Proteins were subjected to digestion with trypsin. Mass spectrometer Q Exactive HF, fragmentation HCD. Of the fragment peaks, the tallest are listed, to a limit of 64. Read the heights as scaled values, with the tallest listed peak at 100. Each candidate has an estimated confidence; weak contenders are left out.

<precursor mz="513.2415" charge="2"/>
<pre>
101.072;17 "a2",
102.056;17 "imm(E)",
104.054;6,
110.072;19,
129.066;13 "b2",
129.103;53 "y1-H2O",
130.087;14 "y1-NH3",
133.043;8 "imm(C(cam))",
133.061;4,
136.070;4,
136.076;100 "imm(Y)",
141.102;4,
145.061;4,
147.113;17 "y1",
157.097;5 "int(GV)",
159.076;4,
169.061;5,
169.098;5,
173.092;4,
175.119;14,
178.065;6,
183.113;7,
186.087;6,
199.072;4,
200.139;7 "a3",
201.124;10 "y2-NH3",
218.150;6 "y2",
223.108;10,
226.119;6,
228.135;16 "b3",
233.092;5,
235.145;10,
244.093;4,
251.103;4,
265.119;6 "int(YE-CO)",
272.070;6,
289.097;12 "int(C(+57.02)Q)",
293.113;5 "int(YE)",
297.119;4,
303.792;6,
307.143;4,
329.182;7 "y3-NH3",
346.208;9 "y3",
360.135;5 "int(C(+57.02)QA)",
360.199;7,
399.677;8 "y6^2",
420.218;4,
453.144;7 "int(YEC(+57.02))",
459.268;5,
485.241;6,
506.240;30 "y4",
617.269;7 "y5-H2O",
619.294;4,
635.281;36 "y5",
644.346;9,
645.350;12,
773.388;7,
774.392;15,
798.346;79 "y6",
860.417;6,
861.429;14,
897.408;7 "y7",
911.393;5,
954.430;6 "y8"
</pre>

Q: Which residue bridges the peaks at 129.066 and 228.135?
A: The distance between the peaks is 99.069, which fits the residue mass of valine (V), 99.068.

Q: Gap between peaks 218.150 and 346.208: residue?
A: Here the gap is 128.058, a match for glutamine (Q) with its residue mass of 128.059.

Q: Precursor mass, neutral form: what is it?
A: Take the m/z, subtract 1.00728, multiply what remains by 2, and you get 1024.468 Da.

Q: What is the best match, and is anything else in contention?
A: AGVYEC(+57.02)QAK (0.99)

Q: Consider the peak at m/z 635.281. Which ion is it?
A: The ion y5 accounts for m/z 635.281: the last 5 residues (ECQAK), charge 1+.

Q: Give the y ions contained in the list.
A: y1, y2, y3, y4, y5, y6, y7 and y8.

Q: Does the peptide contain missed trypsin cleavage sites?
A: No, none.